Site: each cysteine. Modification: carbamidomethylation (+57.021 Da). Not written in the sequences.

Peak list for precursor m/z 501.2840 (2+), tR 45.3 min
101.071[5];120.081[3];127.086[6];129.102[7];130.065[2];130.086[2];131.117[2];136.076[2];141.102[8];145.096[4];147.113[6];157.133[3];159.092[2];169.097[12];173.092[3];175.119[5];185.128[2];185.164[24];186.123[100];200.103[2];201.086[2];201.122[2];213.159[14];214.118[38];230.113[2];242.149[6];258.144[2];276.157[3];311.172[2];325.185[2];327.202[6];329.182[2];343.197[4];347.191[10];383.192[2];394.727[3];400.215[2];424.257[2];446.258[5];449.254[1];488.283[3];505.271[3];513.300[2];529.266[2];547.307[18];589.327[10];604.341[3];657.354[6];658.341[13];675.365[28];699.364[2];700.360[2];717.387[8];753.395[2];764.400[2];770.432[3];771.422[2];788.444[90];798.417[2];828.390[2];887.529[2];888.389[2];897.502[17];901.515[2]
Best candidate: NVIQTVAEK, 99%
Modified residues: none
Chemical formula: C43H76N12O15
Monoisotopic mass: 1000.5553 Da
Share of listed intensity explained: 77%
Bond coverage: 8 of 8
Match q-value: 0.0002
Neutral mass: 1000.553 Da
Order not fixed by the main ion series: none
Explained peaks:
147.113 → y1 +K
276.157 → y2 +E
347.191 → y3 +A
446.258 → y4 +V
547.307 → y5 +T
675.365 → y6 +Q
788.444 → y7 +I
394.727 → y7^2
887.529 → y8 +V
214.118 → b2 +NV
327.202 → b3 +I
129.102 → y1-H2O
130.086 → y1-NH3
258.144 → y2-H2O
329.182 → y3-H2O
657.354 → y6-H2O
658.341 → y6-NH3
770.432 → y7-H2O
771.422 → y7-NH3
186.123 → a2
173.092 → internal AE-CO
185.164 → internal VI-CO
201.086 → internal AE
201.122 → internal TV
213.159 → internal VI
230.113 → internal QT
242.149 → internal IQ
325.185 → internal IQT-H2O
343.197 → internal IQT
400.215 → internal QTVA
101.071 → imm. Q

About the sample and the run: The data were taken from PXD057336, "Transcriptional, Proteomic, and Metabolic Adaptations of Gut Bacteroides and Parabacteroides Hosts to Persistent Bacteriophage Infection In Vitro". Peptides were produced with trypsin as the protease. Measured on Orbitrap Exploris 480 (HCD).